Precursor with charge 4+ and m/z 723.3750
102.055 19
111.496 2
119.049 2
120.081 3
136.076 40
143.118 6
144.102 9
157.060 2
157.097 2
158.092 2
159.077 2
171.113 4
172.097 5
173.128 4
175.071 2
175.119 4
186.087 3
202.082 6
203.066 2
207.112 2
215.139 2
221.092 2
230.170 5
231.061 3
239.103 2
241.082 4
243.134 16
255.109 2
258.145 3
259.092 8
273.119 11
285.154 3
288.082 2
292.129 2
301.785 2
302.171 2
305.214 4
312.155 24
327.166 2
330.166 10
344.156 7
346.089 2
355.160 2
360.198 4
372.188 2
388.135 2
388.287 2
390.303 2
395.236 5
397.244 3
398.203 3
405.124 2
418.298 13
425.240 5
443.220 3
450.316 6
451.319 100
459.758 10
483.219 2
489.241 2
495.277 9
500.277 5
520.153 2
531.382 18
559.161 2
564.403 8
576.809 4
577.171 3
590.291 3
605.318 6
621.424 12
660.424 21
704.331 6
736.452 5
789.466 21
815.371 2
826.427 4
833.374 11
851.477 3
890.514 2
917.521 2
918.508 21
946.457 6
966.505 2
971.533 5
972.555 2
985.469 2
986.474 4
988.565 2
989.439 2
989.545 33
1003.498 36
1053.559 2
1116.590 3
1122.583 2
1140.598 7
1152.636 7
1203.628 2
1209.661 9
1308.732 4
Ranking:
1) [TMTpro]-LIEEEAYGVASNAVSSDDDGIK[TMTpro]	0.99
Mods: a TMTpro tag on the N-terminus and a TMTpro tag on K22
Chemical formula: C112[13C]14H202N26[15N]4O46
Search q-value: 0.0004
Observed mass: 2889.471 Da
Ions assigned: 102.06 immonium E, 136.08 immonium Y, 143.12 VA-CO internal, 157.06 SS-H2O internal, 157.10 GV internal, 158.09 NA-CO internal, 159.08 AS internal, 171.11 VA internal, 175.07 SS internal, 186.09 NA internal, 202.08 SN internal, 203.07 SD internal, 215.14 IE-CO internal, 221.09 YG internal, 231.06 DD internal, 241.08 EE-H2O internal, 243.13 IE internal, 255.11 ASN-H2O internal, 258.15 VAS internal, 259.09 EE internal, 273.12 ASN internal, 285.15 NAV internal, 288.08 DDG internal, 292.13 AYG internal, 305.21 tag ion, 344.16 ASNA internal, 346.09 DDD internal, 372.19 VASN internal, 388.14 EEE internal, 390.30 a1, 405.12 SSDD internal, 418.30 b1, 451.32 y1, 531.38 b2, 564.40 y2, 621.42 y3, 660.42 b3, 736.45 y4, 789.47 b4, 851.48 y5, 890.51 a5, 918.51 b5, 966.51 y6, 971.53 b6-H2O, 989.55 b6

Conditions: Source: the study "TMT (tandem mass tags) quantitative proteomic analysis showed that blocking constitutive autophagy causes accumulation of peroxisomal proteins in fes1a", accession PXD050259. Sampled organism(s): Arabidopsis thaliana. Conditions of this sample: material: seedlings; medium: MS solid medium. The peptides come from proteins digested with trypsin. Spectra were acquired by HCD fragmentation; the instrument was Q Exactive HF.